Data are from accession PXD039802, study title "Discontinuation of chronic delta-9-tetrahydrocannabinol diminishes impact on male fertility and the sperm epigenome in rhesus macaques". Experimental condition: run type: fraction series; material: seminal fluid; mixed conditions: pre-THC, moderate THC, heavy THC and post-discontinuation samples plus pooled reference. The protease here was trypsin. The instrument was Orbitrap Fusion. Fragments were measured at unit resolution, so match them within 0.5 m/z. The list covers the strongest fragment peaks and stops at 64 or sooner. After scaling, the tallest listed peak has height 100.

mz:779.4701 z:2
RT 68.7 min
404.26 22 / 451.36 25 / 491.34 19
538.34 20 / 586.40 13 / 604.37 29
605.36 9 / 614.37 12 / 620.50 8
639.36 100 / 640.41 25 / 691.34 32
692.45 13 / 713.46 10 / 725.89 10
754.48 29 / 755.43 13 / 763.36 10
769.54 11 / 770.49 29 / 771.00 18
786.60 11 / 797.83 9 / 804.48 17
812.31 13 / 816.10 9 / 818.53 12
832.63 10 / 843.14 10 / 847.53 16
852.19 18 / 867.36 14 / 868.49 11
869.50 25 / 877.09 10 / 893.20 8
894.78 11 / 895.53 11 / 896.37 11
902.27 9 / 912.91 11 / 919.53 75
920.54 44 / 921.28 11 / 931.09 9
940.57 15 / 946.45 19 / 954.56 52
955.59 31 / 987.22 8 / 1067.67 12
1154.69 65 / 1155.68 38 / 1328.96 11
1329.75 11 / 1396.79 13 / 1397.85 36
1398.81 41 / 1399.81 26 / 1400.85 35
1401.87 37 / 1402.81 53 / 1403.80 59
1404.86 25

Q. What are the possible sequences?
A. (tmtpro)-VTLSVDTSK(tmtpro), probability 0.99

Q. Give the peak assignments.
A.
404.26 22 b1 / 451.36 25 y1 / 491.34 19 ?
538.34 20 y2 / 586.40 13 ? / 604.37 29 ?
605.36 9 ? / 614.37 12 ? / 620.50 8 ?
639.36 100 y3 / 640.41 25 y3 isotope / 691.34 32 ?
692.45 13 ? / 713.46 10 ? / 725.89 10 ?
754.48 29 y4 / 755.43 13 y4 isotope / 763.36 10 ?
769.54 11 ? / 770.49 29 precursor-H2O^2 / 771.00 18 ?
786.60 11 b5-H2O / 797.83 9 ? / 804.48 17 b5
812.31 13 ? / 816.10 9 ? / 818.53 12 ?
832.63 10 ? / 843.14 10 ? / 847.53 16 ?
852.19 18 ? / 867.36 14 ? / 868.49 11 ?
869.50 25 ? / 877.09 10 ? / 893.20 8 ?
894.78 11 ? / 895.53 11 ? / 896.37 11 ?
902.27 9 ? / 912.91 11 ? / 919.53 75 b6
920.54 44 b6 isotope / 921.28 11 ? / 931.09 9 ?
940.57 15 y6 / 946.45 19 ? / 954.56 52 ?
955.59 31 ? / 987.22 8 ? / 1067.67 12 ?
1154.69 65 y8 / 1155.68 38 y8 isotope / 1328.96 11 ?
1329.75 11 ? / 1396.79 13 ? / 1397.85 36 ?
1398.81 41 ? / 1399.81 26 ? / 1400.85 35 ?
1401.87 37 ? / 1402.81 53 ? / 1403.80 59 ?
1404.86 25 ?

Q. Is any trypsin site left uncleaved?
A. The peptide contains none.

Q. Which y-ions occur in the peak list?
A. y1, y2, y3, y4, y6 and y8.